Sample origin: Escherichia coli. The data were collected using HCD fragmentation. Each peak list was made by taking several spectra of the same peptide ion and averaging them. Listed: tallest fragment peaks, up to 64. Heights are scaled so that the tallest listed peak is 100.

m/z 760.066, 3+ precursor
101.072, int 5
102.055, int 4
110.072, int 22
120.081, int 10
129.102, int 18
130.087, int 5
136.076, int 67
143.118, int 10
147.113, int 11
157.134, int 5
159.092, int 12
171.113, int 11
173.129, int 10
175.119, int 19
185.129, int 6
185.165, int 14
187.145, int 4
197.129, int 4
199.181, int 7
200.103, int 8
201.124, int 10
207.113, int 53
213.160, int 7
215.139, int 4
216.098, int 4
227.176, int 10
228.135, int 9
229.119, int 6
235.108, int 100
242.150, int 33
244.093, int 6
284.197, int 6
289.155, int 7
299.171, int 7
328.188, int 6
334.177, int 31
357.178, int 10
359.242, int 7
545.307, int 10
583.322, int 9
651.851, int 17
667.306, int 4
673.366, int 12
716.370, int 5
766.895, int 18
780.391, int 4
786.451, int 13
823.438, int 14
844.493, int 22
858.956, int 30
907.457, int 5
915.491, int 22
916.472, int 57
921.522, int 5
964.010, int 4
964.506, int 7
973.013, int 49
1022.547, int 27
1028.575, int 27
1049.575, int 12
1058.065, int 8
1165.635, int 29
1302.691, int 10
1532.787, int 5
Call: YAVLDALTEHHLEIQGEALR
Probability: 99%
Mods: none; Elemental formula: C101H160N28O32; From protein: 3-oxo-tetronate kinase (otnK, Q46889); Location: 195-214; Protein's organism: Escherichia coli
Peak labels: 101.072 Q immonium | 102.055 E immonium | 110.072 H immonium | 136.076 Y immonium | 143.118 internal AV-CO | 157.134 internal AL-CO | 171.113 internal AV | 175.119 y1 | 185.129 internal AL | 185.165 internal VL-CO | 187.145 internal LT-CO | 197.129 internal LT-H2O | 201.124 internal LD-CO | 207.113 a2 | 213.160 internal VL | 215.139 internal LT | 229.119 internal LD | 235.108 b2 | 242.150 internal IQ | 284.197 internal AVL | 299.171 internal IQG | 328.188 internal VLD | 334.177 b3 | 359.242 y3 | 545.307 y5 | 583.322 y10++ | 651.851 y11++ | 673.366 y6 | 716.370 y12++ | 766.895 y13++ | 786.451 y7 | 823.438 y14++ | 858.956 y15++ | 907.457 y16-H2O++ | 915.491 y8 | 916.472 y16++ | 964.010 y17-H2O++ | 964.506 y17-NH3++ | 973.013 y17++ | 1022.547 y18++ | 1028.575 y9 | 1058.065 y19++ | 1165.635 y10 | 1302.691 y11 | 1532.787 y13